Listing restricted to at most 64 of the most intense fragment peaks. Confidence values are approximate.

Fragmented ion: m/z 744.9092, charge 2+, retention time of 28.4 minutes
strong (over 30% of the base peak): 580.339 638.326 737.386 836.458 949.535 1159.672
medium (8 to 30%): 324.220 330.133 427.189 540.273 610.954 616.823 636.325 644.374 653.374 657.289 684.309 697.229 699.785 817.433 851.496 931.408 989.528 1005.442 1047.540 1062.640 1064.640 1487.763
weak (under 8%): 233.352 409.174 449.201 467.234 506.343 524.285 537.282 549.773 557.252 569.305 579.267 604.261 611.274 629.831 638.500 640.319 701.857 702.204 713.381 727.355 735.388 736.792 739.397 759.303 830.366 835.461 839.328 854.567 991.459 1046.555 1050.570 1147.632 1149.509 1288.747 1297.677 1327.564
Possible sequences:
#1 SNQPLIVVTAQYR - 0.99
Formula: C66H109N19O20
Monoisotopic mass: 1487.8096 Da
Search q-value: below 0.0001
Residues whose order the peaks leave open: S1-N2, A10-R13
Ion assignments: 330.133 b3; 409.174 b4-H2O; 427.189 b4; 537.282 y4; 540.273 b5; 580.339 y10^2; 636.325 b6-NH3; 638.326 y5; 644.374 y11^2; 653.374 b6; 735.388 b7-NH3; 737.386 y6; 836.458 y7; 851.496 b8; 949.535 y8; 1062.640 y9; 1159.672 y10; 1297.677 b12-NH3

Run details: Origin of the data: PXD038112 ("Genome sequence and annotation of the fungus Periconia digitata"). The analysed material came from Periconia digitata. Sample conditions: strain: Y3 (CNCM I-4278); material: mycelium. The proteins were cleaved with trypsin. Data acquired on timsTOF Pro.